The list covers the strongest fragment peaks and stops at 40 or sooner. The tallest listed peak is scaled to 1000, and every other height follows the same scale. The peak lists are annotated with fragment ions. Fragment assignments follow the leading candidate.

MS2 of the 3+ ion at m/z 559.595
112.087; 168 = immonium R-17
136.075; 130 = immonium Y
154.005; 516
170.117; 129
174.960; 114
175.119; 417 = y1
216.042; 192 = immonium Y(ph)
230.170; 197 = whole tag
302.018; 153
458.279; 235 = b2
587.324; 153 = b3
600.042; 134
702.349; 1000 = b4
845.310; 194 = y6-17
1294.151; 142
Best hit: (+229.16)-LDEDLAGY(+79.97)C(+57.02)RR - 90%
Bond coverage: 4 of 10 | Protein match: 2',3'-cyclic-nucleotide 3'-phosphodiesterase (Cnp, P16330) | Position in protein: 103-113 | Species: Mus musculus | Precursor neutral mass: 1675.763 Da | Order not fixed by the main ion series: L1-D2, L5-R10

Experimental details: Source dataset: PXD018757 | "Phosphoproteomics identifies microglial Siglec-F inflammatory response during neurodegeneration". The biological source of the sample is Mus musculus. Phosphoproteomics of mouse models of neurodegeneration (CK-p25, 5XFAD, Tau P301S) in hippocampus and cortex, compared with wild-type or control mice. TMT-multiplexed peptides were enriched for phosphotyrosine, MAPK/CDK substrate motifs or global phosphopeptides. Recorded for this sample: method: TMT labelled, phosphopeptide enrichment, LC-MS/MS; extract: phosphotyrosine enrichment. Cleavage enzyme: trypsin. Acquired with HCD fragmentation.